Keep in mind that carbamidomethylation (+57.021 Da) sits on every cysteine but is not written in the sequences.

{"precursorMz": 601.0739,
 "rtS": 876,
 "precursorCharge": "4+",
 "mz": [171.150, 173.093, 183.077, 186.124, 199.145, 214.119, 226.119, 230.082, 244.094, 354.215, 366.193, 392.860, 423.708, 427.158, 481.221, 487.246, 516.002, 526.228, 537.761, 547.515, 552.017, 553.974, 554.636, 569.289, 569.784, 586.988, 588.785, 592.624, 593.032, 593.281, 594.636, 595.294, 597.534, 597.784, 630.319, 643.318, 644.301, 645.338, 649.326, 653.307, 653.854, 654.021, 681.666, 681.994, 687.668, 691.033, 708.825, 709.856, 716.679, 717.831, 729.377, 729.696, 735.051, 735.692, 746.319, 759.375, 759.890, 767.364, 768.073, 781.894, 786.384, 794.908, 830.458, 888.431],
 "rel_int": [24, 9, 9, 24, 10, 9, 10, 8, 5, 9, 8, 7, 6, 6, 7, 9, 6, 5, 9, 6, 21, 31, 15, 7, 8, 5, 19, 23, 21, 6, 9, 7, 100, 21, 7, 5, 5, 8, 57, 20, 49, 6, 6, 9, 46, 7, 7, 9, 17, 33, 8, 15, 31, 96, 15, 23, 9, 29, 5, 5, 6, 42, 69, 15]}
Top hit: VVDQNSVPQKPGAASSSHLRPAR
Est. probability: 0.90
Precursor error: +1.8 ppm
Bond coverage: 5 of 22
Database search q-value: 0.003
Protein: Expressed protein (At2g33845, Q8RYC3)
Taxon: Arabidopsis thaliana
Order not fixed by the main ion series: D3-Q4, N5-V7, P8-K10, P11-R23
What each peak is: 171.150 a2, 199.145 b2, 226.119 int. PGA, 354.215 int. PQK, 553.974 y16^3, 645.338 y13-NH3^2, 653.854 y13^2, 654.021 y19^3, 735.051 y21^3, 768.073 y22^3, 830.458 y16^2

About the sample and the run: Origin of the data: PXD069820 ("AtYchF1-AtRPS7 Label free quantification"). Organism(s): Arabidopsis thaliana. Experimental condition: material: whole seedlings; time: 11 days old. The sample was digested using trypsin. Fragmentation by HCD; spectra measured on Orbitrap Fusion Lumos.